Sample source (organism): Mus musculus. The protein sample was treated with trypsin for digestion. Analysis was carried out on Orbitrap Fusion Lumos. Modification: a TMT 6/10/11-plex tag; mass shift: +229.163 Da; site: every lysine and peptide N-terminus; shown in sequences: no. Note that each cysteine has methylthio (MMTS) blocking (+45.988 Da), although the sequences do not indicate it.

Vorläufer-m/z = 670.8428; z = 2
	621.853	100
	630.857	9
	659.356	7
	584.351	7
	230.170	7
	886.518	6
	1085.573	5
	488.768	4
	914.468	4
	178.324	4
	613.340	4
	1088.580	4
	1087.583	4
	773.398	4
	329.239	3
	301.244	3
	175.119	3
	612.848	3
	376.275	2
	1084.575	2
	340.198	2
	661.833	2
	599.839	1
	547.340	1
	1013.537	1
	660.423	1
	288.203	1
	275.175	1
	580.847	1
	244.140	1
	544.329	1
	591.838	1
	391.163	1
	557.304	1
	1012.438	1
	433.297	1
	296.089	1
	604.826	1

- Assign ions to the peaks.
  175.119 y_1; 230.170 whole tag; 244.140 y_2-H3PO4; 301.244 a_1; 329.239 b_1; 544.329 b_3; 584.351 y_5-H3PO4; 621.853 prec-H3PO4 2+; 659.356 b_4; 661.833 prec-H2O 2+; 773.398 b_5; 914.468 y_8-H3PO4; 1012.438 y_8

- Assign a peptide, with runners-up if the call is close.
  VTNDNLLS[+79.9663]R 0.99

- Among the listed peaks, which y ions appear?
  y1 and y8.